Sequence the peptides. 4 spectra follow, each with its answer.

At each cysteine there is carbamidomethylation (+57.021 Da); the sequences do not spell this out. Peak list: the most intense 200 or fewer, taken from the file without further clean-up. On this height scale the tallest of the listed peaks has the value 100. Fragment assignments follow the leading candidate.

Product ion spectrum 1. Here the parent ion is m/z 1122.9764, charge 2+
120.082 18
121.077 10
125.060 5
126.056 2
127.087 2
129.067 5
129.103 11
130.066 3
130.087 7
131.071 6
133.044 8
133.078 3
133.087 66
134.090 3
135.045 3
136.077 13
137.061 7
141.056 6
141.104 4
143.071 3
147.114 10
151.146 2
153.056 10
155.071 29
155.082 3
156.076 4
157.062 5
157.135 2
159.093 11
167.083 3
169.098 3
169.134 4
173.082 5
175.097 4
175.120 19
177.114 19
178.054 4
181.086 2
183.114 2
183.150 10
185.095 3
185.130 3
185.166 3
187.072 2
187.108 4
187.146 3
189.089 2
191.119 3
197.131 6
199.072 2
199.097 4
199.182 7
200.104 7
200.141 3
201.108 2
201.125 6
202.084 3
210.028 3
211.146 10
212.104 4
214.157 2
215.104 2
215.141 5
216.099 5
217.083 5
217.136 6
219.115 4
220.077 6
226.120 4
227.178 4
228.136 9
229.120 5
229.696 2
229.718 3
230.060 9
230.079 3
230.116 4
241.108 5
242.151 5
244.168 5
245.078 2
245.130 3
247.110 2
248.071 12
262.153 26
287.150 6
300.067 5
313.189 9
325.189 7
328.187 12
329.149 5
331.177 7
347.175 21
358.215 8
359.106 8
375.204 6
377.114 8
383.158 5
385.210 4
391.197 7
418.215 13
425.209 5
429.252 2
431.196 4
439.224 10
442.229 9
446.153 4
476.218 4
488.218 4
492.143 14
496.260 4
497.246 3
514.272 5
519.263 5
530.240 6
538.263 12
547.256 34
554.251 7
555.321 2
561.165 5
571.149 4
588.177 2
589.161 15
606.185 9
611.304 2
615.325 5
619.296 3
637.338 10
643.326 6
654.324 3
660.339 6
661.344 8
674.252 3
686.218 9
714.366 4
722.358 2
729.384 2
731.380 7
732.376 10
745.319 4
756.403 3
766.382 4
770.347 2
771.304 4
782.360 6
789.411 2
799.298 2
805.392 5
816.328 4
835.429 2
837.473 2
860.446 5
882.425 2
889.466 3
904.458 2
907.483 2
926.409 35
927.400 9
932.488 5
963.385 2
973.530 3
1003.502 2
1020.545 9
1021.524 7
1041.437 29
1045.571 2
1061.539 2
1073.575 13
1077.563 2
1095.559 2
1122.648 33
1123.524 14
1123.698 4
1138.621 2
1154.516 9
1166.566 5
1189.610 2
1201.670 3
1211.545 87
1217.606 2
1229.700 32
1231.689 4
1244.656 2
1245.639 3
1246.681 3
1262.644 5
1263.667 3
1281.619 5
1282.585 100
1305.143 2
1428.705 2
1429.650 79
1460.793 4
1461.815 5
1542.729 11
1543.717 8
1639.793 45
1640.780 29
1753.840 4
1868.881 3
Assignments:
1282.585  y11
1211.545  y10
1429.650  y12
1639.793  y14
926.409  y7
1041.437  y8
262.153  y2
175.120  y1
120.082  imm(F)
589.161  b5-NH3
492.143  b4
248.071  b2
538.263  y4
1542.729  y13
211.146  int PL
637.338  y5
183.150  int PL-CO
606.185  b5
686.218  b6-NH3
230.060  b2-H2O
1154.516  y9
377.114  b3
358.215  int PLF
359.106  b3-H2O
133.044  a1
325.189  int NPL
391.197  y3
201.125  int ID-CO
220.077  a2
229.120  int ID
129.067  int AG
217.083  int SE
242.151  int AGI
212.104  int NP
766.382  y6
219.115  int FA
1753.840  y15
816.328  b7
446.153  int SEDN
245.130  y2-NH3
191.119  int FA-CO
1868.881  y16
230.079  int DN
202.084  int DN-CO
588.177  b5-H2O
429.252  int PLFA
245.078  int ED
199.072  int SE-H2O
963.385  b8
799.298  b7-NH3
189.089  int SE-CO
Peptide: CSEDNPLFAGIDCEVFESR
Match probability: 99%
Calculated monoisotopic mass: 2243.9463 Da
From protein: Sarcoplasmic/endoplasmic reticulum calcium ATPase 3 (ATP2A3, Q93084)

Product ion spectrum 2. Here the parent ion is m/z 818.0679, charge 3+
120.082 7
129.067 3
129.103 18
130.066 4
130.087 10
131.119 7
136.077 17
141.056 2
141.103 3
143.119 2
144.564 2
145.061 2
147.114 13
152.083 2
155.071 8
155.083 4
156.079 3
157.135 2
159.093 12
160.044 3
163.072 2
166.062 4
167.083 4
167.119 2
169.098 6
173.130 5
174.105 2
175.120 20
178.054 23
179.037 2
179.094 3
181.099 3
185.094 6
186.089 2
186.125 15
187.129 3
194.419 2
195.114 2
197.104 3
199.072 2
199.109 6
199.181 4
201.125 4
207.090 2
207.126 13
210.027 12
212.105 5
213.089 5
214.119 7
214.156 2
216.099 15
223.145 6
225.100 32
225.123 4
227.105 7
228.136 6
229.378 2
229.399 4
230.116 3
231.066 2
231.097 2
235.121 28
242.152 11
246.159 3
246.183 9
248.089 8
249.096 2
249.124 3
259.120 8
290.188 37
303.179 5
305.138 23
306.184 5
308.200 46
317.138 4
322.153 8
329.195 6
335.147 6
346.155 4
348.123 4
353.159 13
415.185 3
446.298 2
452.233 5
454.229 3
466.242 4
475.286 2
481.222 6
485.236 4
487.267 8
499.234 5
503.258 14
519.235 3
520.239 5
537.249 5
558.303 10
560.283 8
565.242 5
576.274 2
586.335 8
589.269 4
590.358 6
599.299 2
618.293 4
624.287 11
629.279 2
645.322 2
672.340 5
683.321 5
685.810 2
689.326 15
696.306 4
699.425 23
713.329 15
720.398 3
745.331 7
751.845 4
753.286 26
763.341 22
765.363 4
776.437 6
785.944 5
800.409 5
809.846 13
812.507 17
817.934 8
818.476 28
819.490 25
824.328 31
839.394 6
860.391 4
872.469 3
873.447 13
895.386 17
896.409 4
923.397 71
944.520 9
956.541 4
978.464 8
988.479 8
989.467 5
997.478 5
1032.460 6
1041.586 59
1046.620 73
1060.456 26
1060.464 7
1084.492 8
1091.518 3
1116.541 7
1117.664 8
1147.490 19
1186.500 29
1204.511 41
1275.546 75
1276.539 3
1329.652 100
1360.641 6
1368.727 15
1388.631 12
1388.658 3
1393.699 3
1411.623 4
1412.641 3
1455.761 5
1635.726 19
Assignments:
1041.586  y10
225.100  b2
763.341  b7
129.103  y1-H2O
1368.727  y13
147.114  y1
353.159  b3
159.093  imm(W)
130.087  y1-NH3
246.183  y2
944.520  y9
1084.492  b10
322.153  int PHS
745.331  b7-H2O
776.437  y7
335.147  b3-H2O
590.358  y6
452.233  int PPAW
499.234  b9++
537.249  b5
1455.761  y14
860.391  b8
1411.623  b13
415.185  int SPTE
197.104  a2
519.235  b5-H2O
446.298  y4
207.090  b2-H2O
Peptide: HSQPSPEPHSPTEPPAWGSSIVK
Match probability: 99%
Calculated monoisotopic mass: 2451.1819 Da
From protein: DENN domain-containing protein 4C (DENND4C, Q5VZ89)

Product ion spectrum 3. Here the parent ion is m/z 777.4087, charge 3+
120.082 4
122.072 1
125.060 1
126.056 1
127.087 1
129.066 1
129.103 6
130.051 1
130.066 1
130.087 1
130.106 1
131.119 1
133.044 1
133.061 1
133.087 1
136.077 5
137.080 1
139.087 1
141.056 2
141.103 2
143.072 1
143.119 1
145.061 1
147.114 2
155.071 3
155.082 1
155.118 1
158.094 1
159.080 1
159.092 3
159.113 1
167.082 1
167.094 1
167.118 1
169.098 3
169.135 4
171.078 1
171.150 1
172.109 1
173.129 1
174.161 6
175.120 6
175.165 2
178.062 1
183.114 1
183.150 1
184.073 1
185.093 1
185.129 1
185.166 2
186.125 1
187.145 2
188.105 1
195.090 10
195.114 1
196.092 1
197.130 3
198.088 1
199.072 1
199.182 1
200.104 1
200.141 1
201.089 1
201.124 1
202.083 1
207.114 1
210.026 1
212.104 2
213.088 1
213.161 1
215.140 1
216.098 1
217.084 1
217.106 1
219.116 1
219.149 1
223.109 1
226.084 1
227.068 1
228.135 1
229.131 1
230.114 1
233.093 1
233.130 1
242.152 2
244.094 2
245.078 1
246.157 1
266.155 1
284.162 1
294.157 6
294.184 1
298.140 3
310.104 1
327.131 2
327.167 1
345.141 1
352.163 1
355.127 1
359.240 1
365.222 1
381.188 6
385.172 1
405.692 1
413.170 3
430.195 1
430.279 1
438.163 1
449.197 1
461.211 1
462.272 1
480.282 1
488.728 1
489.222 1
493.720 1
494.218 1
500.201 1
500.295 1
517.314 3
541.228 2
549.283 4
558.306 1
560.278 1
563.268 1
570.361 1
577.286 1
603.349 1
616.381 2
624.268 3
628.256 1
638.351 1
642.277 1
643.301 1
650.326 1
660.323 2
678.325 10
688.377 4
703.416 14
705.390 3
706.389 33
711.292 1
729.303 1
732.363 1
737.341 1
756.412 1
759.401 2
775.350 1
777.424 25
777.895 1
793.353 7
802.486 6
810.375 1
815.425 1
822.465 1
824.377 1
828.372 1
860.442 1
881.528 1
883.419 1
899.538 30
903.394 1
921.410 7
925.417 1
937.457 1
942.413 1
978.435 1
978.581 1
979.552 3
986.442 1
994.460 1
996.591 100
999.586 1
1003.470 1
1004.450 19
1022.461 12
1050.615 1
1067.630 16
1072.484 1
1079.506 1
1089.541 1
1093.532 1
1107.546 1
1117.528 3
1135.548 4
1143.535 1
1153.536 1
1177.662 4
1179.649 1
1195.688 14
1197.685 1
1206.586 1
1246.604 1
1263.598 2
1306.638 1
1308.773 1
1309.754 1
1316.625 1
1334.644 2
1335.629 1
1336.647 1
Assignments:
996.591  y10
899.538  y9
1004.450  b10-H2O
1067.630  y11
1195.688  y12
703.416  y7
1022.461  b10
195.090  b2
678.325  b7
793.353  b8
921.410  b9
175.120  y1
381.188  b4
802.486  y8
294.157  b3
549.283  b6
169.135  int PV-CO
1135.548  b11
517.314  y5
413.170  int PAED
197.130  int PV
1117.528  b11-H2O
169.098  int PA
298.140  int PAE
141.103  int PA-CO
244.094  int DQ
327.131  int DQT-H2O
187.145  int TI-CO
242.152  int IQ
616.381  y6
1334.644  b13
212.104  int QT-H2O
541.228  int PAEDQ
1263.598  b12
167.094  a2
1316.625  b13-H2O
246.157  y2
200.104  int QA
172.109  int QA-CO
216.098  int DQ-CO
215.140  int TI
195.114  int PP
294.184  int PPV
385.172  int SPAE
284.162  int VSP
775.350  b8-H2O
185.093  int SP
480.282  int PPVSV
1107.546  a11
650.326  a7
430.279  y4
196.092  b2 13C
642.277  int PAEDQT
461.211  b9++
245.078  int ED
201.089  int AE
359.240  y3
994.460  a10
1308.773  y13
978.581  y10-H2O
217.084  int ED-CO
167.118  int PP-CO
365.222  int APPV
345.141  int DQT
227.068  int ED-H2O
158.094  y1-NH3
229.131  y2-NH3
167.082  int SP-H2O
230.114  int QT
159.080  int SA
185.129  int AL
881.528  y9-H2O
Peptide: GHVSPAEDQTIQAPPVSVSALAR
Match probability: 99%
Calculated monoisotopic mass: 2329.2026 Da
From protein: Run domain Beclin-1-interacting and cysteine-rich domain-containing protein (RUBCN, Q92622)

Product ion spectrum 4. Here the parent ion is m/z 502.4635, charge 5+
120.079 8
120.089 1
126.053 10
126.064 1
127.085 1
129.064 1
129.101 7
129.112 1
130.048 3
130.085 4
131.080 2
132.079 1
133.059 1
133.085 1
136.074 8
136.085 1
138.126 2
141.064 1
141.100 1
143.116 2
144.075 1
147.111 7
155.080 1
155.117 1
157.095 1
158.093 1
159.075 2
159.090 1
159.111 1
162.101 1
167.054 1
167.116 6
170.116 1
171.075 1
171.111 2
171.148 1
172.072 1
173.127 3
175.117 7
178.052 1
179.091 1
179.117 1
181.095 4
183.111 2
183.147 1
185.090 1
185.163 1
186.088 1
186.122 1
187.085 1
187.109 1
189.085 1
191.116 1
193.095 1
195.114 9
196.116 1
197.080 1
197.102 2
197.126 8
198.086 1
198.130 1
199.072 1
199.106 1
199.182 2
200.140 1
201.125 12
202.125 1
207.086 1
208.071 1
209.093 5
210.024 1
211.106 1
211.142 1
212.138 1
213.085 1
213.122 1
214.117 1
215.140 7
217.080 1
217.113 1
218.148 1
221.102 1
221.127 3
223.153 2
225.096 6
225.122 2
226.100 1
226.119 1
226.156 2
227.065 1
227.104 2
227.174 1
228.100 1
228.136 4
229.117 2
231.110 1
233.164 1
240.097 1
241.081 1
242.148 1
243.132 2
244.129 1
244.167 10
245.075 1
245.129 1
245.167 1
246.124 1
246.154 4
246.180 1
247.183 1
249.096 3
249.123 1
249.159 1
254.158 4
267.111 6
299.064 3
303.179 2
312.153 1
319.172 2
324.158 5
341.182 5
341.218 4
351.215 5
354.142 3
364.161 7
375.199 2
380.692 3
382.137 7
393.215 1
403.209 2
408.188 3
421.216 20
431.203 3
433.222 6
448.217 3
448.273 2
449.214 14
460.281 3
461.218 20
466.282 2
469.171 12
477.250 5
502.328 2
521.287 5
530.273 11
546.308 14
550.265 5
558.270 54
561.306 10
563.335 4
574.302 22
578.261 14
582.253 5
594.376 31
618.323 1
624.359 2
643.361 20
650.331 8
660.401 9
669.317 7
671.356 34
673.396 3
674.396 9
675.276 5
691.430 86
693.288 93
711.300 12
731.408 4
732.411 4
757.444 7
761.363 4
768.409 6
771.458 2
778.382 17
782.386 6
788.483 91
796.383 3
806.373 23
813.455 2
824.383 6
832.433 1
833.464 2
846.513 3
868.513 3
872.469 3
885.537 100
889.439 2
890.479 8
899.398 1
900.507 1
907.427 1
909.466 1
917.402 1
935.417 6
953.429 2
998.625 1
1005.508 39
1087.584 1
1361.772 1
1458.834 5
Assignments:
885.537  y8
693.288  b6-H2O
788.483  y7
691.430  y6
558.270  int PPPEH
671.356  int PPPEHI
594.376  y5
806.373  b7-H2O
574.302  int PPEHI
461.218  int PPEH
449.214  b4-H2O
578.261  b5-H2O
711.300  b6
201.125  int LS
469.171  int SHED
244.167  y2
674.396  y6-NH3
195.114  int PP
215.140  a2
382.137  int HED
824.383  b7
267.111  int HE
935.417  b8-H2O
1458.834  y13
324.158  int EPP
351.215  int PPR
209.093  int EP-H2O
477.250  int PEHI
341.218  y3
868.513  y8-NH3
354.142  int SHE
771.458  y7-NH3
624.359  y11-NH3++
227.104  int EP
448.273  int PPPR
226.156  y2-H2O
953.429  b8
998.625  y9
1361.772  y12
196.116  int PP 13C
202.125  int LS 13C
Peptide: ELSHEDLEPPPEHIPPPPRPPK
Match probability: 99%
Calculated monoisotopic mass: 2507.2809 Da
From protein: Tyrosine-protein phosphatase non-receptor type 1 (PTPN1, P18031)

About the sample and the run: In terms of species, the sample is from Homo sapiens. Proteins were subjected to digestion with trypsin. The data come from Q Exactive. Fragment peaks have been charge-reduced to 1+ wherever their charge could be determined.